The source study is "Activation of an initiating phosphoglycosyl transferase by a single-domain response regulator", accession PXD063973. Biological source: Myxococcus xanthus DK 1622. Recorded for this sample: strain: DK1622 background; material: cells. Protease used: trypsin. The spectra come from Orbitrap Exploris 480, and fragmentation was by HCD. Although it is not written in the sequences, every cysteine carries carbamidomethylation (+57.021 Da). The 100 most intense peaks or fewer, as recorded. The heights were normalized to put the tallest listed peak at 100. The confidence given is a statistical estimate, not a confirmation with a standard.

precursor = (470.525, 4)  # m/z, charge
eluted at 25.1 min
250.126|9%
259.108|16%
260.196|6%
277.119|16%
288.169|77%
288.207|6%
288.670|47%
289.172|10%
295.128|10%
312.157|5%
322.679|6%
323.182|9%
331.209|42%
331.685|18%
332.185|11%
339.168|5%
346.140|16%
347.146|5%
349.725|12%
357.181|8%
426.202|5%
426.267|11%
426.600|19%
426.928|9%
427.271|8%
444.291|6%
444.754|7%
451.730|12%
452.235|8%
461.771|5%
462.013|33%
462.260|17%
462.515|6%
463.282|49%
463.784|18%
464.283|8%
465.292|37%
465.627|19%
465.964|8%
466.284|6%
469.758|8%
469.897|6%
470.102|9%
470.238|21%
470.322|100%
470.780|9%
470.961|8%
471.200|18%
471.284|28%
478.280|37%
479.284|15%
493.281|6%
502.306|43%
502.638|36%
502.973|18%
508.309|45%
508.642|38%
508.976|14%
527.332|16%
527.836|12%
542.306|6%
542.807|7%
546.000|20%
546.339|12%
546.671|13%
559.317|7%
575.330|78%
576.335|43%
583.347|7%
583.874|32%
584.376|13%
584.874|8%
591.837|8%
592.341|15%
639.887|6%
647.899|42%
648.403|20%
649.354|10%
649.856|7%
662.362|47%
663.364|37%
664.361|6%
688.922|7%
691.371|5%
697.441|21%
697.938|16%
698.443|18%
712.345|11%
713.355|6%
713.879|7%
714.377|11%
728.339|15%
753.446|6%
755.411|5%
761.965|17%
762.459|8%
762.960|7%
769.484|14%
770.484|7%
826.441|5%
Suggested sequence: NEIEVQLKPLRDVVAR
Confidence: 99%
Calculated monoisotopic mass: 1878.0687 Da
Explained intensity: 31%
Bond coverage: 9 of 15
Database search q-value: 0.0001
Residues the ladder does not order: N1-E2, P9-R11, V13-R16
Ions assigned: y4 444.291; y5 559.317; y8²⁺ 463.282; y9²⁺ 527.332; y10²⁺ 583.874; y11²⁺ 647.899; y12²⁺ 697.441; y12³⁺ 465.292; y13²⁺ 761.965; y13³⁺ 508.309; y14³⁺ 546.000; b3 357.181; b7 826.441; y5-NH3 542.306; y12-NH3²⁺ 688.922; y13-NH3²⁺ 753.446; b3-H2O 339.168; y8²⁺ 13C 463.784; y8²⁺ 13C2 464.283; y12³⁺ 13C 465.627; y12³⁺ 13C2 465.964; y13³⁺ 13C 508.642; y13³⁺ 13C2 508.976; y9²⁺ 13C 527.836; y14³⁺ 13C 546.339; y14³⁺ 13C2 546.671; y10²⁺ 13C 584.376; y10²⁺ 13C2 584.874; y11²⁺ 13C 648.403; y12²⁺ 13C 697.938; y12²⁺ 13C2 698.443
Probable co-eluting peptide: EFSPFGVR, 2+, precursor 469.74. Ions: b2 277.119; y3 331.209; y4 478.280; y5 575.330; y6 662.362